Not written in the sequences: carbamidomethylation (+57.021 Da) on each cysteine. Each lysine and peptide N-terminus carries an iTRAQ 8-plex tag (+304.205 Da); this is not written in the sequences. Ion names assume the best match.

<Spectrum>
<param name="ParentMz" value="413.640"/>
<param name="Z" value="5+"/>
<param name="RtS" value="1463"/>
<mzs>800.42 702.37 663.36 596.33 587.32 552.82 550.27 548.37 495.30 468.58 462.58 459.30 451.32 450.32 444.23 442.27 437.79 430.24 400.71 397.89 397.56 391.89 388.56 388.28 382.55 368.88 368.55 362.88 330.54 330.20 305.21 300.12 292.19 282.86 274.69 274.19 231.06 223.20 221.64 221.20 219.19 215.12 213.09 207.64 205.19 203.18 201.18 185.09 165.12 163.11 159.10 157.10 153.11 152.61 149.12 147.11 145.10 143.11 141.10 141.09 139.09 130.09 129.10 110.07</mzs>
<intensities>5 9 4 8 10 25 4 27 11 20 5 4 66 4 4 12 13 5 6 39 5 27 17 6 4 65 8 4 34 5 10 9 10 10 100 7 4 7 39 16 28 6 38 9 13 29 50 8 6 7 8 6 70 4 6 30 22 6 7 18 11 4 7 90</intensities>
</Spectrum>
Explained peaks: y1 +K 451.32, y2 +P 548.37, y2++ 274.69, b1 +H 442.27, b1++ 221.64, b2++ +K 437.79, b2+++ 292.19, b3++ +D 495.30, b3+++ 330.54, b4++ +D 552.82, b4+++ 368.88, b5++ +S 596.33, b5+++ 397.89, b6+++ +P 430.24, b7++ +D 702.37, b7+++ 468.58, b5-H2O++ 587.32, int. SP-CO 157.10, int. SP 185.09, int. PD 213.09, int. DD 231.06, int. DSP 300.12, int. KDD 663.36, Imm-H 110.07, cleaved tag 305.21
Proposed peptide: HKDDSPDLPK
Confidence: 0.99
Mods: only the fixed ones | Monoisotopic mass: 2063.1779 Da | Matched intensity: 57% | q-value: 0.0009 | Order taken from the database: none

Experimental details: In terms of species, the sample is from Capra hircus. Sample details: strain: Anhui white goat; material: ovary; itraq mix: prepubertal and pubertal ovaries. Digestion enzyme: trypsin. Spectrometer: Q Exactive HF.